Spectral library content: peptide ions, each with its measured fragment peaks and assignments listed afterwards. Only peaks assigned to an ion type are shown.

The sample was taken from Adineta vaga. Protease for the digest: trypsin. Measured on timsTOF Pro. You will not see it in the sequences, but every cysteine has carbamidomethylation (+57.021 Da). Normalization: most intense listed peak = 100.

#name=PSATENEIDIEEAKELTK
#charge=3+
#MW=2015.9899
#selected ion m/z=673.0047
m/z	Int.	assignment
357.178	14.6	b4
458.225	16.5	a5
465.244	8.6	y8-H2O++
474.260	10.5	y8++
486.218	34.5	b5
490.286	28.9	y4
530.798	21.1	y9++
600.264	54.6	b6
618.384	35.5	y5
644.857	8.6	y11++
645.353	11.4	y11++ isotope
667.004	34.1	parent-H2O+++
689.420	38.8	y6
700.371	15.5	y12-H2O++
712.277	19.9	b7-NH3
729.308	100.0	b7
766.404	12.9	y13++
766.902	13.4	y13++ isotope
800.453	13.2	y7-H2O
818.464	27.5	y7
824.386	14.2	b8-H2O
881.440	26.5	y15++
916.959	36.0	y16++
947.500	67.5	y8
951.979	21.5	y17-NH3++
957.420	99.5	b9
960.477	47.1	y17++
1060.602	14.5	y9
1175.615	42.1	y10
END
Conf.: high, 99%

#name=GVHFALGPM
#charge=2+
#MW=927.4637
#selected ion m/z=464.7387
m/z	Int.	assignment
247.114	30.1	y2
276.145	19.2	b3-H2O
294.155	74.0	b3
304.131	13.4	y3
356.173	8.3	int(HFA)
413.231	21.6	a4
441.226	36.5	b4
484.265	20.2	a5
512.262	69.0	b5
625.345	9.4	b6
682.368	100.0	b7
772.380	6.8	y7
END
Conf.: high, 99%

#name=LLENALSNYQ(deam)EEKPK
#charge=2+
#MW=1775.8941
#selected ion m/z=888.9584
m/z	Int.	assignment
244.166	15.0	y2
356.220	17.6	b3
357.177	8.1	int(LEN)
453.234	14.6	b4-NH3
470.264	23.6	b4
501.307	19.4	y4
513.305	21.7	a5
524.273	41.3	b5-NH3
541.300	69.0	b5
618.806	17.2	y10++
626.389	8.4	a6
630.346	15.9	y5
654.386	31.3	b6
711.348	23.6	y12++
723.401	13.0	b7-H2O
759.387	35.9	y6
766.872	8.7	y13-H2O++
775.873	53.2	y13++
832.417	37.8	y14++
879.957	15.4	parent-H2O++
880.437	25.0	parent-NH3++
922.461	19.0	y7
1036.488	29.7	y8
1123.530	100.0	y9
1236.614	42.8	y10
1307.656	12.7	y11
1405.647	9.5	b12
1421.705	18.5	y12
END
Conf.: high, 99%